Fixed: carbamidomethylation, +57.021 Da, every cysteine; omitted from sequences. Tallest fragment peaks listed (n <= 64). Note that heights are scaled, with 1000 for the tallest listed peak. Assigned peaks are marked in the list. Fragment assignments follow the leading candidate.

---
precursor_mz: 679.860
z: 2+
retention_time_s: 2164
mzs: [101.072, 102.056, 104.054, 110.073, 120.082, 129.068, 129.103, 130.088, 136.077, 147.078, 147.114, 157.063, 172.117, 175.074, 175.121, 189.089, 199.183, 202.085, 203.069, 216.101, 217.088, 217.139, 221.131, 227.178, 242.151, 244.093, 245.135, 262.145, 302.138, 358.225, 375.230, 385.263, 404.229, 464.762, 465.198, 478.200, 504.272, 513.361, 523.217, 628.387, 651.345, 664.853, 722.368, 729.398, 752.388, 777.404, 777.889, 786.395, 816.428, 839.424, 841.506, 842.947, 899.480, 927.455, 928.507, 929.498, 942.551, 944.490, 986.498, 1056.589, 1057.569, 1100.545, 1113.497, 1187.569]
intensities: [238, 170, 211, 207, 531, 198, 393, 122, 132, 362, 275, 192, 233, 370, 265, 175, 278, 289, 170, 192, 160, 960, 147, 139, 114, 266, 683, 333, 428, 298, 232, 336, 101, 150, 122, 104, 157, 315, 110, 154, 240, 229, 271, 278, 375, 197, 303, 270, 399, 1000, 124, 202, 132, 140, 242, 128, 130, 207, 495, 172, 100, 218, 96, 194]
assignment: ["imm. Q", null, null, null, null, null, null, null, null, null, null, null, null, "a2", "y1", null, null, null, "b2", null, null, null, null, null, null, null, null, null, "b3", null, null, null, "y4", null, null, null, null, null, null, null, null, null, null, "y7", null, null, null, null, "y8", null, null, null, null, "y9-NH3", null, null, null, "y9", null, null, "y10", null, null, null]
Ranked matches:
  SDVLQSPLDSAAR [0.90]
Modified residues: none | Elemental formula: C56H95N17O22 | Calculated monoisotopic mass: 1357.6838 Da | Backbone bonds with an ion: 7 of 12 | Protein match: Procollagen galactosyltransferase 1 (COLGALT1, Q8NBJ5) | Residues: 607-619 | Neutral mass: 1357.705 Da | Termini: one end was not made by the enzyme | Order not fixed by the main ion series: S1-D2, P7-D9, S10-A12

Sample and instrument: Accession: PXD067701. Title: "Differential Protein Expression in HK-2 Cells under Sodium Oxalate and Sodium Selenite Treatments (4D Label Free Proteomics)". This one is from Homo sapiens. Recorded for this sample: strain: HK-2; material: cells. Proteolysis was carried out with trypsin. Acquisition: HCD on Q Exactive.